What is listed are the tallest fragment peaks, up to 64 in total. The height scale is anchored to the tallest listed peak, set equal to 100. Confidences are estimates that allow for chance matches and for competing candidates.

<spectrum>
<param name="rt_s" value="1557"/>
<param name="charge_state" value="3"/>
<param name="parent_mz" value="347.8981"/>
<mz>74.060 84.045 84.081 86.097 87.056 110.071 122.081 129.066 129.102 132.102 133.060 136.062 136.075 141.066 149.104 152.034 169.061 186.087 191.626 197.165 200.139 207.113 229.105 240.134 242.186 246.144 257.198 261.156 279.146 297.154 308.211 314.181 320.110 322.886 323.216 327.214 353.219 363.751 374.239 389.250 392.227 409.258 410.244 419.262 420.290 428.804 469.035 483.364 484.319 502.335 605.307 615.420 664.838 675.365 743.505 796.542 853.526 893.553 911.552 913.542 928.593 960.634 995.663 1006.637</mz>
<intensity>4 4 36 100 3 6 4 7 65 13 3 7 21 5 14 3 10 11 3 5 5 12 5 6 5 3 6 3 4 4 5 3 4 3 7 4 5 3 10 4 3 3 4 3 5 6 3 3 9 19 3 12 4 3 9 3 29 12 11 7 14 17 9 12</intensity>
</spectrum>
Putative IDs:
* GQKIIKKNL (0.98)
Formula: C47H88N14O12; Calculated monoisotopic mass: 1040.6706 Da; Share of listed intensity explained: 45%; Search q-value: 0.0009; Protein: Polycomb protein SUZ12 (SUZ12, Q15022); Order not shown by the fragments: G1-Q2
Matched peaks:
- 84.045: Imm-Q-NH3
- 84.081: Imm-K-NH3
- 86.097: Imm-L/I
- 87.056: Imm-N
- 132.102: y1
- 169.061: b2-NH3
- 186.087: b2
- 246.144: y2
- 297.154: b3-NH3
- 308.211: y5^2
- 314.181: b3
- 374.239: y3
- 409.258: b4-H2O
- 410.244: b4-NH3
- 420.290: y7-NH3^2
- 428.804: y7^2
- 483.364: internal KIIK
- 484.319: y8-NH3^2
- 502.335: y4
- 615.420: y5
- 796.542: b7
- 893.553: b8-NH3

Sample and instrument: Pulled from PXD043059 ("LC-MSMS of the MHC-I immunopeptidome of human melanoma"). The origin of the sample is Homo sapiens. Sample conditions: extract: MHC class I immunoprecipitated peptides. Digestion: none; peptides measured without protease treatment. Acquired on orbitrap.